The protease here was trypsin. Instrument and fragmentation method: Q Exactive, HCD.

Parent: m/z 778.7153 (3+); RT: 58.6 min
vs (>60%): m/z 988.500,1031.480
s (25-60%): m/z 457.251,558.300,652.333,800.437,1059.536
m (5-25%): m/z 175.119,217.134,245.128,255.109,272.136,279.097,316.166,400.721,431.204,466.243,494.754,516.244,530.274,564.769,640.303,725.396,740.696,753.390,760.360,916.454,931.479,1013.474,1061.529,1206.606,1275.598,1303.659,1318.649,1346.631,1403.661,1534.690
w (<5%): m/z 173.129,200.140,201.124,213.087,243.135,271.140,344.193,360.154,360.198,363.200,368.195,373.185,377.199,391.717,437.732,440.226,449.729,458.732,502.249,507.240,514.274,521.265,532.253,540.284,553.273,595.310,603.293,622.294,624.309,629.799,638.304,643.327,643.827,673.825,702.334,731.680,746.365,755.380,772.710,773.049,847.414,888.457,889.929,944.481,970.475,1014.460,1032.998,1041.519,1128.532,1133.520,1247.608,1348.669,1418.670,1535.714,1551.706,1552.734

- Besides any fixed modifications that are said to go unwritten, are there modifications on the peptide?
  Yes; a diglycine remnant of ubiquitin on K15.

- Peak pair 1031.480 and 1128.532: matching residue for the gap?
  Measured gap 97.052 versus residue mass 97.053: a match to proline (P).

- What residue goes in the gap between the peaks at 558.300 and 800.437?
  Delta = 242.137; match: lysine (K) with a diglycine remnant of ubiquitin (residue mass 242.138).

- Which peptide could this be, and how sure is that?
  - DRPPSSIYDPFAGMK[GG]TPGQR (confidence 99%)

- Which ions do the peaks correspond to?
  internal-SI-CO = 173.129, y1+ = 175.119, internal-SI = 201.124, internal-DP = 213.087, internal-PF-CO = 217.134, internal-PF = 245.128, b2-NH3+ = 255.109, y5-NH3++ = 271.140, b2+ = 272.136, internal-YD = 279.097, internal-PFA = 316.166, internal-K[GG]T = 344.193, internal-DPF = 360.154, y3+ = 360.198, b7-H2O++ = 368.195, internal-PFAG = 373.185, b7++ = 377.199, y6-H2O++ = 391.717, y6++ = 400.721, internal-GMK[GG] = 431.204, y4-NH3+ = 440.226, b8-H2O++ = 449.729, y4+ = 457.251, b8++ = 458.732, b4+ = 466.243, y8++ = 494.754, b9-H2O++ = 507.240, b9++ = 516.244, y9-H2O++ = 521.265, y9++ = 530.274, internal-GMK[GG]T = 532.253, y5-H2O+ = 540.284, b5+ = 553.273, y5+ = 558.300, b10++ = 564.769, b6-H2O+ = 622.294, b11++ = 638.304, b6+ = 640.303, y11-H2O++ = 643.327, y11-H2O++ isotope = 643.827, y11++ = 652.333, b12++ = 673.825, b13++ = 702.334, a7+ = 725.396, internal-PFAGMK[GG] = 746.365, b7+ = 753.390, prec-H2O+++ = 772.710, prec-H2O+++ isotope = 773.049, y6+ = 800.437, a8+ = 888.457, b8+ = 916.454, y7+ = 931.479, y8+ = 988.500, b9-H2O+ = 1013.474, b9-NH3+ = 1014.460, b9+ = 1031.480, y9-H2O+ = 1041.519, y9+ = 1059.536, b10+ = 1128.532, y10+ = 1206.606, a11+ = 1247.608, b11+ = 1275.598, y11+ = 1303.659, a12+ = 1318.649, b12+ = 1346.631, b13+ = 1403.661, b14+ = 1534.690